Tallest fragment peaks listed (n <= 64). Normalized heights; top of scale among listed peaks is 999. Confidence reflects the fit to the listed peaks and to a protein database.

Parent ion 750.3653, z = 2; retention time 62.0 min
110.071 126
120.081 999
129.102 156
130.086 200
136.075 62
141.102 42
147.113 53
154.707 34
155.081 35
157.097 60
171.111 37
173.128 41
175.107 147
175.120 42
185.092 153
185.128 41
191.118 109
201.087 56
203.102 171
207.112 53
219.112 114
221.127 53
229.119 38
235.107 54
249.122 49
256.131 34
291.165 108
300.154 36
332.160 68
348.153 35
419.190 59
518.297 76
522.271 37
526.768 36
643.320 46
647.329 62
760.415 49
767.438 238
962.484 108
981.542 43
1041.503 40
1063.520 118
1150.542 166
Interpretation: TTFSTSDLENLSGK
ID confidence: confident, 99%
Matched intensity: 69%
Backbone bonds with an ion: 9 of 13
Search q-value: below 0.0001
Protein: Magnesium-protoporphyrin IX methyltransferase C-terminal domain-containing protein (PANT1444_LOCUS17697, A0A7S0HX88)
Residues: 156-169
What each peak is:
110.071 126 unassigned
120.081 999 imm(F)
129.102 156 y1-18
130.086 200 y1-17
136.075 62 unassigned
141.102 42 unassigned
147.113 53 y1
154.707 34 unassigned
155.081 35 unassigned
157.097 60 unassigned
171.111 37 unassigned
173.128 41 unassigned
175.107 147 a2
175.120 42 unassigned
185.092 153 b2-18
185.128 41 unassigned
191.118 109 unassigned
201.087 56 unassigned
203.102 171 b2
207.112 53 internal FS-28
219.112 114 unassigned
221.127 53 internal TF-28
229.119 38 internal DL
235.107 54 internal FS
249.122 49 internal TF
256.131 34 unassigned
291.165 108 y3
300.154 36 unassigned
332.160 68 b3-18
348.153 35 unassigned
419.190 59 b4-18
518.297 76 y5
522.271 37 unassigned
526.768 36 unassigned
643.320 46 unassigned
647.329 62 y6
760.415 49 y7
767.438 238 unassigned
962.484 108 y9
981.542 43 unassigned
1041.503 40 unassigned
1063.520 118 y10
1150.542 166 y11

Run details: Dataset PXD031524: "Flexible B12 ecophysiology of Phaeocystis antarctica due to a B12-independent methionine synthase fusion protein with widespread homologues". Organism(s): Phaeocystis antarctica. The protease here was trypsin. The mass spectrometer used for acquisition was Q Exactive.